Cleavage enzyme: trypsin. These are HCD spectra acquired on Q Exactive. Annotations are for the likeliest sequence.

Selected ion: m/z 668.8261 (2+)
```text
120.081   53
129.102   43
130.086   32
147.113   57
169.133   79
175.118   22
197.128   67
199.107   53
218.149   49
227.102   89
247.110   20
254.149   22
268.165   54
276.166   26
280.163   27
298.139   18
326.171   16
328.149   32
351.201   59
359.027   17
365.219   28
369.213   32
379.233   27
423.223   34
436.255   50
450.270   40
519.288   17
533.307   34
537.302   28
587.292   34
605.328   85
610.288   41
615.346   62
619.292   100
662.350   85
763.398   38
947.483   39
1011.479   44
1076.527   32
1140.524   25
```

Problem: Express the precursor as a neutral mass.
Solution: Computed: 1335.638 Da. Method: (m/z − 1.00728) × 2.

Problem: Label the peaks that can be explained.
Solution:
147.113	y1 +K
218.149	y2 +A
365.219	y3 +F
436.255	y4 +A
662.350	y6 +PE
763.398	y7 +T
1011.479	y9 +TM(ox)
1140.524	y10 +E
619.292	y11^2+ +P
197.128	b2 +VP
326.171	b3 +E
129.102	y1-H2O
130.086	y1-NH3
947.483	y9-CH4SO
1076.527	y10-CH4SO
587.292	y11-CH4SO^2+
610.288	y11-H2O^2+
169.133	a2
199.107	int. TP
227.102	int. PE
298.139	int. PEA
328.149	int. PET
120.081	immonium F

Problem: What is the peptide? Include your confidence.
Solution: VPETM(ox)TPEAFAK
Estimated confidence: 99%

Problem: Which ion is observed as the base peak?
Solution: The ion y11^2+ accounts for m/z 619.292: the last 11 residues (PETMTPEAFAK), charge 2+.

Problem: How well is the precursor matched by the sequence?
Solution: The deviation from the calculated m/z of 668.8263 is -0.3 ppm.

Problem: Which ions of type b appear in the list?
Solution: b2 and b3.

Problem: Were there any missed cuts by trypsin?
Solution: No missed sites.